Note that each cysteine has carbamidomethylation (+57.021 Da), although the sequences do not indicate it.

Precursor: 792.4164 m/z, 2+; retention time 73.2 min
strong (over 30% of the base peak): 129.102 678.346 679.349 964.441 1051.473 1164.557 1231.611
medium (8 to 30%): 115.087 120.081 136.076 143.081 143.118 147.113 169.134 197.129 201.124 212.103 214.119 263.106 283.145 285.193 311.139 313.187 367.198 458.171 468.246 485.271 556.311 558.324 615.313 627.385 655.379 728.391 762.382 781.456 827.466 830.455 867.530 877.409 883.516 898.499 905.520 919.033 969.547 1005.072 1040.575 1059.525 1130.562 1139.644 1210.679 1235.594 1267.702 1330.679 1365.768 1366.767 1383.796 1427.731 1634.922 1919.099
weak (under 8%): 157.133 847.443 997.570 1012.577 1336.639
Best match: GVPVTANDFLFTFR
How sure: fairly confident, 90%
Next best: none close
Cleavages seen: 6 of 13
Residues the ladder does not order: G1-V2, N7-D8, F9-R14
Interpreted peaks:
120.081,imm(F)
129.102,a2
830.455,y6
1059.525,y8
1130.562,y9
1231.611,y10
1330.679,y11
1427.731,y12

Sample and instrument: Cleaved with trypsin. The instrument used was Orbitrap Exploris 480.